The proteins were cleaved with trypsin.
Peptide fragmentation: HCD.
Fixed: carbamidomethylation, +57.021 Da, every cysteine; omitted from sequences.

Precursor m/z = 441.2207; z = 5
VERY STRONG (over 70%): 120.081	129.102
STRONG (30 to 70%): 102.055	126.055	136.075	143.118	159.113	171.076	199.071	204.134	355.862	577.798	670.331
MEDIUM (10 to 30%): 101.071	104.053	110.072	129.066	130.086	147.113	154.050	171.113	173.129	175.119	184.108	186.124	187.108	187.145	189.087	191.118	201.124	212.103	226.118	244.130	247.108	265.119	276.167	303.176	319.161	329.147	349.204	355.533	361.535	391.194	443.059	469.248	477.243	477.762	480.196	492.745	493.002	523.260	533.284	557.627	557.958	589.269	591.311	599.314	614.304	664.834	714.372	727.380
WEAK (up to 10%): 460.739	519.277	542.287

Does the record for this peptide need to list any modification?
Yes, the peptide carries deamidation on N17.

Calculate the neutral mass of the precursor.
2201.067 Da, obtained as 5 × (m/z − 1.00728).

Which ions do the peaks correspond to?
ion	m/z
y1-H2O	129.102
a1	102.055
y2	204.134
b2-H2O	199.071
int(QKEH)	523.260
y1	147.113
y3	319.161
a2	189.087
y14(3+)+i	557.958
imm(H)	110.072
y9-NH3(2+)	533.284
y1-NH3	130.086
imm(M)	104.053
y2-NH3	187.108
imm(Q)	101.071
y9(3+)	361.535
y10(2+)	599.314
y11(2+)	664.834
y14(3+)	557.627
y12(2+)	714.372
y2-H2O	186.124
y6(2+)	349.204
y13(3+)	519.277

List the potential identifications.
ESESVDKVMDQKEHKLN(+0.98)GK
ID confidence: 99%

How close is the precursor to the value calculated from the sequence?
Theoretical m/z = 441.2200, thus error = +1.7 ppm.